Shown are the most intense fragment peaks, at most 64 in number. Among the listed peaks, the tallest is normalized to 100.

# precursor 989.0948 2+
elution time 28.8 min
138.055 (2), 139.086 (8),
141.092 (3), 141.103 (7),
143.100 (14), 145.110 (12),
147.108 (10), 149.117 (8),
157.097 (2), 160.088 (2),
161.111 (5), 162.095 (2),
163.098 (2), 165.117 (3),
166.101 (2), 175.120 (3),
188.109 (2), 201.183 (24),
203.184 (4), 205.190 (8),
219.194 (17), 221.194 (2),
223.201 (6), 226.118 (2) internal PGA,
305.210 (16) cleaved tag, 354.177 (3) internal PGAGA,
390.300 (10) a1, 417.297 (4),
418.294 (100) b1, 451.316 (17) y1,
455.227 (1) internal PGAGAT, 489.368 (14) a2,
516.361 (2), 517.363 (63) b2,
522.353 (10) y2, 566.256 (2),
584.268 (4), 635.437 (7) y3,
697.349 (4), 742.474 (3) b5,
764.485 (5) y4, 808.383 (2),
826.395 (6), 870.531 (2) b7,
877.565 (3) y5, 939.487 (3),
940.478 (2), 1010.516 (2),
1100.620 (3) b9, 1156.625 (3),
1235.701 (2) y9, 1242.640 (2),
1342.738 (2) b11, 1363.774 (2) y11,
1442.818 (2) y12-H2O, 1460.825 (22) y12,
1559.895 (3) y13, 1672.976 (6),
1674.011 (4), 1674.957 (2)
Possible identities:
1. (itraq8)-LVPGAGATEIELAK(itraq8): confident
Chemical formula: C75[13C]14H153N21[15N]2O26; Mass error: -0.9 ppm; Matched intensity: 60%; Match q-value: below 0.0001; Measured neutral mass: 1976.175 Da

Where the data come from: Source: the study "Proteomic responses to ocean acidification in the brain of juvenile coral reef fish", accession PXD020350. Sample origin: Acanthochromis polyacanthus. Conditions of this sample: material: whole brain; time: juvenile, 5 weeks old; extract: protein, tryptic peptides, SCX fractionated; mixed channels: control and elevated CO2 (short-term, long-term, inter-generational) for sensitive and tolerant parental phenotypes. Proteolysis was carried out with trypsin. Mass spectrometer: Q Exactive HF.